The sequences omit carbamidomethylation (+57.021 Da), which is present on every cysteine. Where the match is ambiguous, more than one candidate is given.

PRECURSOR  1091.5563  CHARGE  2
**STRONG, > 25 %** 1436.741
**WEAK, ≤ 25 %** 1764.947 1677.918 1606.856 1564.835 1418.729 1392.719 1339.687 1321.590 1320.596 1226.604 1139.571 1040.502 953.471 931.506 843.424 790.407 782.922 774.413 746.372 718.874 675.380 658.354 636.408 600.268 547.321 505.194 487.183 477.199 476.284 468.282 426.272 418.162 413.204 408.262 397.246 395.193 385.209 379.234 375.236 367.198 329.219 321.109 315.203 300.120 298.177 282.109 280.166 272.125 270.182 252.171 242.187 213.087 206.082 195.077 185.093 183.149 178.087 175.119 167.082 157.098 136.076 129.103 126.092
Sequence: (+42.01)-YDPSLKPLSVSYDQATSLR (confidence 99%)
Modified residues: acetylation on the N-terminus
Formula: C97H152N24O33
Calculated mass: 2181.0954 Da
Mass error: +1.2 ppm
Cleavages seen: 17 of 18
Source protein: Carbonic anhydrase 2 (CA2, P00918)
Protein positions: 40-58
Species: Homo sapiens
Measured neutral mass: 2181.098 Da
Stretches of unproven order: S17-L18
What each peak is: 1436.74 (y13) | 675.38 (y6) | 280.17 (internal-PSL-H2O) | 185.09 (internal-PS) | 167.08 (internal-PS-H2O) | 487.18 (b4-H2O) | 282.11 (internal-DPS-H2O) | 1226.60 (y11) | 426.27 (internal-PSLK) | 298.18 (internal-PSL) | 1040.50 (y9) | 242.19 (internal-LK) | 1564.84 (y14) | 321.11 (b2) | 300.12 (internal-DPS) | 505.19 (b4) | 1418.73 (y13-H2O) | 418.16 (b3) | 1339.69 (y12) | 1139.57 (y10) | 175.12 (y1) | 157.10 (internal-PS-CO) | 782.92 (y14++) | 931.51 (y17++) | 600.27 (b5-H2O) | 477.20 (a4) | 206.08 (b1) | 790.41 (y7) | 953.47 (y8) | 718.87 (y13++) | 178.09 (a1) | 547.32 (y5) | 413.20 (internal-DPSL) | 746.37 (b6) | 476.28 (y4) | 375.24 (y3) | 213.09 (internal-DP) | 329.22 (internal-SLK) | 136.08 (Imm-Y) | 843.42 (b7) | 1392.72 (b12) | 636.41 (internal-PSLKPL) | 1764.95 (y16) | 1677.92 (y15) | 658.35 (y6-NH3) | 397.25 (internal-PLSV) | 774.41 (y14-NH3++)

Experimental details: The sample was prepared from Homo sapiens. Sample details: clinical group: histologically normal; time: adult; material: retina; extract: SDS-PAGE gel protein fractionation; method: gel fractionation, LTQ Orbitrap Elite; fraction: 18. Proteins were digested with trypsin. Ions fragmented via HCD.